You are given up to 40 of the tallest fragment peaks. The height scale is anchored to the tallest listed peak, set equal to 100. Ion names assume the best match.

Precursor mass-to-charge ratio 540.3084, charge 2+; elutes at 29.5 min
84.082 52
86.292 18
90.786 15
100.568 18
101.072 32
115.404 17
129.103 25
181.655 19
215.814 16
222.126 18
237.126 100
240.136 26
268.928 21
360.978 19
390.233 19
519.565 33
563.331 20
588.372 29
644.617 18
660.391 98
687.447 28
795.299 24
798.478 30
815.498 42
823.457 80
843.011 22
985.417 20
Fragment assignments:
  390.233 y_4
  588.372 y_6
  687.447 y_7
  815.498 y_8
  129.103 y_1-H2O
  798.478 y_8-NH3
  237.126 a_2
  84.082 imm K-NH3
  101.072 imm Q
Ranking:
  TYQVVVAATK, probability 0.90
Modified residues: none; Chemical formula: C49H82N12O15; Calculated monoisotopic mass: 1078.6023 Da; Cleavages seen: 4 of 9; Order not shown by the fragments: T1-Y2, A7-K10

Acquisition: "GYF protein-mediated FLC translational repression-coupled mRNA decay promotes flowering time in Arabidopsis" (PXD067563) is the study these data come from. Sample origin: Arabidopsis thaliana. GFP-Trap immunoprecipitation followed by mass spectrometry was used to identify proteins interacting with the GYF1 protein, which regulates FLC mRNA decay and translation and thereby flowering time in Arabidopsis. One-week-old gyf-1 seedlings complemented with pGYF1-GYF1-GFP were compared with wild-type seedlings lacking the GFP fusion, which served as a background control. Sample conditions: material: seedlings; time: 1 week old; genotype: wild type; treatment: GFP-Trap pull-down; extract: GFP-Trap immunoprecipitate, on-bead digest. The enzyme used for digestion was trypsin. Spectra were recorded on Orbitrap Eclipse using HCD fragmentation.